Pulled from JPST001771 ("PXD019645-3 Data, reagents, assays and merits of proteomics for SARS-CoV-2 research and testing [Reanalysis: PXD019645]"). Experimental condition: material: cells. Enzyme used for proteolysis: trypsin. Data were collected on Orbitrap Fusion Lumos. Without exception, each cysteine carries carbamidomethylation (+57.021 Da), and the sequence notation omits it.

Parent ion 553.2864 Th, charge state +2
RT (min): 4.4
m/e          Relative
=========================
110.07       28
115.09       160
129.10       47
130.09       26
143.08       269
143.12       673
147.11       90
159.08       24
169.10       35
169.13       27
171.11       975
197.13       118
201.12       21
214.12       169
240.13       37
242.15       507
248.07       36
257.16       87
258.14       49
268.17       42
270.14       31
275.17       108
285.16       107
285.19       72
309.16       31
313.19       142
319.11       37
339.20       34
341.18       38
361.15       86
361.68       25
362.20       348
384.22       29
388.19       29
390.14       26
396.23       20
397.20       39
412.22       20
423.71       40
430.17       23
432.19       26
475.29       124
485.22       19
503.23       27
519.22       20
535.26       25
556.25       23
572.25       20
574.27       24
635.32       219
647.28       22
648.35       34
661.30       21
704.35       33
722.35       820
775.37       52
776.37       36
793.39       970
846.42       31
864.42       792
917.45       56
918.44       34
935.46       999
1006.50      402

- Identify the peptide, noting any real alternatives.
  VAAAASCLSQK (very strong)

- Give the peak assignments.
  y(9) 935.46
b(2) 171.11
y(7) 793.39
y(6) 722.35
y(8) 864.42
a(2) 143.12
b(3) 242.15
y(10) 1006.50
y(3) 362.20
int(AA) 143.08
y(5) 635.32
int(AAA) 214.12
int(AA-CO) 115.09
b(4) 313.19
y(4) 475.29
y(2) 275.17
int(AAAA) 285.16
y(1) 147.11
y(2)-H2O 257.16
int(SCL) 361.15
a(4) 285.19
y(9)-H2O 917.45
y(7)-H2O 775.37
y(2)-NH3 258.14
y(1)-H2O 129.10
y(8)-H2O++ 423.71
y(7)++ 397.20
int(ASC) 319.11
int(SC) 248.07
y(7)-NH3 776.37
y(9)-NH3 918.44
y(6)-H2O 704.35
y(8)-H2O 846.42
y(5)-H2O++ 309.16
y(7)-H2O++ 388.19
b(5) 384.22
y(1)-NH3 130.09
int(ASCL) 432.19
int(AASC) 390.14
y(6)++ 361.68
int(AS) 159.08
int(LS) 201.12

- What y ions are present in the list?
  y1, y2, y3, y4, y5, y6, y7, y8, y9 and y10.

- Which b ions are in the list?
  b2, b3, b4 and b5.

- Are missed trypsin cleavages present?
  There are none.